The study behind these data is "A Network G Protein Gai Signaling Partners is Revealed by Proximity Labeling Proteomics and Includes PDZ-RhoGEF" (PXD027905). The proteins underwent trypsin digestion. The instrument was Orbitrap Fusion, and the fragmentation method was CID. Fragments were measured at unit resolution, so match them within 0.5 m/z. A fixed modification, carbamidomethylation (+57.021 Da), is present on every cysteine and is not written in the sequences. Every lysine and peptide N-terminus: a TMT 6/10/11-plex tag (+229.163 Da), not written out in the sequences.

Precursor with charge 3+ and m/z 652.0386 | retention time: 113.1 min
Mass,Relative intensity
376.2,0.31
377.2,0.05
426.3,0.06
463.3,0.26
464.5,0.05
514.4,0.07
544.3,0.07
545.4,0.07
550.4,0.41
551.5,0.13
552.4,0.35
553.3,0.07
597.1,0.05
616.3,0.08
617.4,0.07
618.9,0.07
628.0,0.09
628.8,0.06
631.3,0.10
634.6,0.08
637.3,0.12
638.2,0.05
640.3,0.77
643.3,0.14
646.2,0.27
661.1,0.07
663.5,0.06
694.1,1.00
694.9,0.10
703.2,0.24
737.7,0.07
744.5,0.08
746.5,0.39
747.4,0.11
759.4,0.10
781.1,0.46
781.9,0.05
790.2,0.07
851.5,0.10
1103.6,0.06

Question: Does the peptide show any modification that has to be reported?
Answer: No, none to report.

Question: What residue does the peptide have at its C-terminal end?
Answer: K, that is, lysine.

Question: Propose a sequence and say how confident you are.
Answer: {"FNVATQNVSTLSSK": "99%"}

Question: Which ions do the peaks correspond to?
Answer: 376.2: y1+ | 463.3: y2+ | 550.4: y3+ | 663.5: y4+ | 851.5: y6+ | 426.3: y6++ | 597.1: y9++ | 1103.6: b8+ | 552.4: b8++ | 703.2: b11++ | 746.5: b12++ | 643.3: b4-H2O+ | 744.5: b5-H2O+ | 637.3: b10-H2O++ | 694.1: b11-H2O++ | 781.1: b13-H2O++ | 464.5: y2+ 13C | 551.5: y3+ 13C